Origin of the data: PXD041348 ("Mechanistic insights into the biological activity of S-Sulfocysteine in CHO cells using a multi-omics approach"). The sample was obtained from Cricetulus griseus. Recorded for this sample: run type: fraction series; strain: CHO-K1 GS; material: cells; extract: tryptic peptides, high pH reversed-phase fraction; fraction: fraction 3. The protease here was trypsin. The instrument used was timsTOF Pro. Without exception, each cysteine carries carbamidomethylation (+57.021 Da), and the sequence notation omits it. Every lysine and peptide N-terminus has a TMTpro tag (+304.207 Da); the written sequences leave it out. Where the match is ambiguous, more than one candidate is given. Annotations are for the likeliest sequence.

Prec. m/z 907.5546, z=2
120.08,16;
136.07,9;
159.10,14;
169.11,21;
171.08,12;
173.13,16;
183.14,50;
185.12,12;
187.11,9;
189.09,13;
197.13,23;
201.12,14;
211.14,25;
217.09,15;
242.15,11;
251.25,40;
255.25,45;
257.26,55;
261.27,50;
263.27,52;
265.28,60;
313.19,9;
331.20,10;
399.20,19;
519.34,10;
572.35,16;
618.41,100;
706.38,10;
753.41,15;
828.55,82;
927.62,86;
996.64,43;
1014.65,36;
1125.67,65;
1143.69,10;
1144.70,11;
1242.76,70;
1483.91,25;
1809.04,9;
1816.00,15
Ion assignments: 331.20: y3; 519.34: b2; 618.41: b3; 828.55: b5; 927.62: b6; 1014.65: b7; 1143.69: b8; 1242.76: b9; 1483.91: b11; 242.15: y2-H2O; 996.64: b7-H2O; 1125.67: b8-H2O; 187.11: VS internal; 197.13: VP internal; 211.14: PL internal; 1144.70: b8 isotope
Suggested sequence: ITVPLVSEVQIAQL
Chance of being right: 99%
Precursor mass error: +3.4 ppm
Measured neutral mass: 1813.095 Da